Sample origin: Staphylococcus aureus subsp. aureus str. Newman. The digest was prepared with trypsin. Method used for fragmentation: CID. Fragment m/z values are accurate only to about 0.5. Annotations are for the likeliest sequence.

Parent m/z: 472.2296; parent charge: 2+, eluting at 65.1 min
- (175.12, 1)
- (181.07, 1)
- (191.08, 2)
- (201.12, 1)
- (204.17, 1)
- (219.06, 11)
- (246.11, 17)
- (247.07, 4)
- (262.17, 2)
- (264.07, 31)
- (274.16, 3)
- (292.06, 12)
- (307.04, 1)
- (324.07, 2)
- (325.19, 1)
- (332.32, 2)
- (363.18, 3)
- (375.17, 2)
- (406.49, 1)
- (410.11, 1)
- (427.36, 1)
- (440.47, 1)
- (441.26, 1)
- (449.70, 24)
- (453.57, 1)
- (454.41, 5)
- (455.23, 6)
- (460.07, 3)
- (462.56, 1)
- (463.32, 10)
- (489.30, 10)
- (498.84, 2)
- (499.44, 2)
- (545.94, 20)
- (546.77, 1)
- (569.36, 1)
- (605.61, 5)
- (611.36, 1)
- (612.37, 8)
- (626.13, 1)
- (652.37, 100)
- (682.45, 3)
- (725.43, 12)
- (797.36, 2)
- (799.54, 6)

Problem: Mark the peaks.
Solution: y2 = 262.17 | a2 = 264.07 | b2-H2O = 274.16 | b2 = 292.06 | b3 = 455.23 | prec-H2O(2+) = 463.32 | y4 = 489.30 | y5 = 652.37 | b5 = 682.45 | b6 = 797.36 | y6 = 799.54

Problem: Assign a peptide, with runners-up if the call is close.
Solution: [+57.0215]-SFYNLDK, probability 85%; alternatively another sequence or form, probability 15%

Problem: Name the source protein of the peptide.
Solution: Enolase (eno, A6QF85), residues 428 to 434.

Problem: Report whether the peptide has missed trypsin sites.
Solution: Count: 0.

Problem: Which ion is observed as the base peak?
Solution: The ion y5 accounts for m/z 652.37: the last 5 residues (YNLDK), charge 1+.